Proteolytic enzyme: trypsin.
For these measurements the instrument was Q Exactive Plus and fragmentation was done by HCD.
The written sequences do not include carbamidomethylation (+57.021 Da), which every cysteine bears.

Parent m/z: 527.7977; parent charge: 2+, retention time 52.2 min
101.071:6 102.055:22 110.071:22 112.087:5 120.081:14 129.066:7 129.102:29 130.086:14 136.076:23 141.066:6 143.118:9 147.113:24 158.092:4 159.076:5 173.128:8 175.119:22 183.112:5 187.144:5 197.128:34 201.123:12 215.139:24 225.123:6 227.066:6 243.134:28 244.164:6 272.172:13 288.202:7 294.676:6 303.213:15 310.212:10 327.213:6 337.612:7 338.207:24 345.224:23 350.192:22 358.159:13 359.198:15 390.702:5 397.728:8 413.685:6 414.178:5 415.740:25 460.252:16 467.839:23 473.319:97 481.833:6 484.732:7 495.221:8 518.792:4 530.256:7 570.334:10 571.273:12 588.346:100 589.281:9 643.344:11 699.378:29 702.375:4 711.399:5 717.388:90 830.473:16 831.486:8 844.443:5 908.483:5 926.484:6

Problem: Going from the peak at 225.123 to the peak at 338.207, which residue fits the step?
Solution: The separation is 113.084, consistent with leucine or isoleucine (L/I) at residue mass 113.084.

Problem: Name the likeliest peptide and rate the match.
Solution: [Gln->pyro-Glu]-QLLEDGIRK (confident, 99%)

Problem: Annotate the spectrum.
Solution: [(147.113, "y1 +K"), (303.213, "y2 +R"), (473.319, "y4 +GI"), (588.346, "y5 +D"), (294.676, "y5(2+)"), (717.388, "y6 +E"), (359.198, "y6(2+)"), (830.473, "y7 +L"), (415.740, "y7(2+)"), (225.123, "b2 +[Gln->pyro-Glu]-QL"), (338.207, "b3 +L"), (908.483, "b8"), (129.102, "y1-H2O"), (130.086, "y1-NH3"), (570.334, "y5-H2O"), (699.378, "y6-H2O"), (350.192, "y6-H2O(2+)"), (197.128, "a2"), (310.212, "a3"), (518.792, "prec-H2O(2+)"), (215.139, "int LE-CO"), (243.134, "int LE"), (327.213, "int GIR"), (358.159, "int LED"), (101.071, "Q immonium"), (102.055, "E immonium"), (112.087, "R-NH3 immonium")]